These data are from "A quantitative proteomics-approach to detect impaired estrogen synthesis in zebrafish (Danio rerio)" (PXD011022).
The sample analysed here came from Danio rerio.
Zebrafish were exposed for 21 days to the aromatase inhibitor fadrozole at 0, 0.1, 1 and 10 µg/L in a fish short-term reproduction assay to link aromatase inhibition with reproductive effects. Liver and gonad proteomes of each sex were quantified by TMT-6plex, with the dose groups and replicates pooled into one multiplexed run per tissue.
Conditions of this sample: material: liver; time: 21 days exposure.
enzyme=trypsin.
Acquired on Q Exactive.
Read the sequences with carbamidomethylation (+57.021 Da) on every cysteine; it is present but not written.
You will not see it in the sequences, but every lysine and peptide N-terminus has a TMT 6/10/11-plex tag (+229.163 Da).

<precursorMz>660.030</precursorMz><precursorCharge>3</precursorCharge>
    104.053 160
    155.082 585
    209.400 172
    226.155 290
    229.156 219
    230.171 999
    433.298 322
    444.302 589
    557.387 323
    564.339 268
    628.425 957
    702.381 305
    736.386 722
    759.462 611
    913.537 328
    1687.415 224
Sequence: TLLAMPGVMVGDMGK (99%)
PTMs: only the fixed ones | Formula: C81[13C]8H154N18[15N]2O23S3 | Explained intensity: 83% | Organism: Danio rerio | Measured neutral mass: 1977.068 Da
Annotation: 230.171 whole tag; 628.425 b_4; 736.386 y_5; 759.462 b_5; 444.302 b_2; 155.082 internal PG; 913.537 b_7; 557.387 b_3; 433.298 y_2; 564.339 y_3; 104.053 immonium M